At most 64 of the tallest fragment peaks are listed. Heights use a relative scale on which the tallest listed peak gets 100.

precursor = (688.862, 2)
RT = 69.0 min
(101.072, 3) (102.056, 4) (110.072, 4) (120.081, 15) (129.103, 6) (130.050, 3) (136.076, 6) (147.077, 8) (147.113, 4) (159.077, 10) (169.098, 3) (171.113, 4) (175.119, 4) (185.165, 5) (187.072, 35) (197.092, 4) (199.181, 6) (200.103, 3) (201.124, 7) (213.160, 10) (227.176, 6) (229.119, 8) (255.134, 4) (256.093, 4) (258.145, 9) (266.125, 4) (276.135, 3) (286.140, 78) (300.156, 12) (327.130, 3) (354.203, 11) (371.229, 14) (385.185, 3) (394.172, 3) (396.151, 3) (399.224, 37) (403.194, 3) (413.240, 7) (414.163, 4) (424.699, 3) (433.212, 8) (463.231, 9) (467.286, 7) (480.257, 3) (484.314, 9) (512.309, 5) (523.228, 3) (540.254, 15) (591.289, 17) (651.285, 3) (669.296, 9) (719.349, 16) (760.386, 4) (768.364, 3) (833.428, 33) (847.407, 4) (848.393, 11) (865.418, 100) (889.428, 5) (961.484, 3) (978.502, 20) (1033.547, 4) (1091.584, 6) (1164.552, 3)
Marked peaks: 865.42 = y7, 286.14 = b3, 399.22 = b4, 187.07 = b2, 978.50 = y8, 591.29 = int(PVEHQ), 719.35 = int(PVEHQQ), 540.25 = y4, 371.23 = a4, 848.39 = y7-17, 159.08 = a2, 213.16 = int(VL), 258.15 = a3, 484.31 = a5, 463.23 = int(PVEH), 669.30 = y5, 147.08 = y1, 229.12 = int(EV), 433.21 = y7(2+), 201.12 = int(EV-28), 1091.58 = y9, 199.18 = int(LL-28), 227.18 = int(LL), 185.17 = int(VL-28), 512.31 = b5, 266.13 = int(HQ), 102.06 = immonium E, 847.41 = y7-18, 110.07 = immonium H, 403.19 = y3, 130.05 = y1-17, 523.23 = y4-17, 385.19 = y3-18, 768.36 = y6, 424.70 = y7-17(2+), 961.48 = y8-17, 101.07 = immonium Q, 651.29 = y5-18
Best candidate: GEVLLPVEHQQQ
Probability: 0.99
Modified residues: none | Calculated monoisotopic mass: 1375.7096 Da | Cleavages seen: 9 of 11 | Protein match: Involucrin (IVL, P07476) | Protein positions: 563-574 | Organism: Homo sapiens | Observed mass: 1375.709 Da | Residues whose order the peaks leave open: G1-E2

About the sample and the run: The sample was obtained from Homo sapiens. Recorded for this sample: material: saliva; clinical group: healthy; fraction: 2. The spectra were recorded with HCD fragmentation.